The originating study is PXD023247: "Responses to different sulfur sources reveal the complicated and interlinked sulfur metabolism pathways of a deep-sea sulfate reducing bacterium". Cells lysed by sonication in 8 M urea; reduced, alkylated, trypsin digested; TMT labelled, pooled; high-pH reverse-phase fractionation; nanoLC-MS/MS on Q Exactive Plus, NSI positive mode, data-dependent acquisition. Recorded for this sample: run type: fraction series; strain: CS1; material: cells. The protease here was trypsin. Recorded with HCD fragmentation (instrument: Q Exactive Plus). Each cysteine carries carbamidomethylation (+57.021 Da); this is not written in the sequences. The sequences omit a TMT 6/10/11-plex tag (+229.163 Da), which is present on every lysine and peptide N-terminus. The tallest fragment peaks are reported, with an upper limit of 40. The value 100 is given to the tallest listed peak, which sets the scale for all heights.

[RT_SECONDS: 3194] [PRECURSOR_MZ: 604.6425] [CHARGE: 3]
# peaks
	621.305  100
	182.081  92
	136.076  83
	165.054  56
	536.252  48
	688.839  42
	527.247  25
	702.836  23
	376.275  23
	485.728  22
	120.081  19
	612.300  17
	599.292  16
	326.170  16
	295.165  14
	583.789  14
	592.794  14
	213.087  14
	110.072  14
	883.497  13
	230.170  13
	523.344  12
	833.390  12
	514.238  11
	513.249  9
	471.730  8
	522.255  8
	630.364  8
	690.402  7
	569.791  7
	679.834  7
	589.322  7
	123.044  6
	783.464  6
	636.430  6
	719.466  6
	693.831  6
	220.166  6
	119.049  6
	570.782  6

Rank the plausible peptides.
  IMDEDHTLGYLLY, probability 0.99

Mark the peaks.
y1: 182.081
y2: 295.165
y10++: 612.300
b3: 589.322
b5: 833.390
b6++: 485.728
b7++: 536.252
b8++: 592.794
b9++: 621.305
b10++: 702.836
b7-H2O++: 527.247
b8-H2O++: 583.789
b10-H2O++: 693.831
imm. H: 110.072
imm. Y: 136.076
cleaved tag: 230.170

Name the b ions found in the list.
b3, b5, b6, b7, b8, b9 and b10.

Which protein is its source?
Cyclic nucleotide-binding domain-containing protein (E8L03_01095, A0ABX6NDD5), residues 113 to 125 (other genes whose proteins hold it: 1).

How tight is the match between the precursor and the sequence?
The deviation from the calculated m/z of 604.6411 is +2.3 ppm.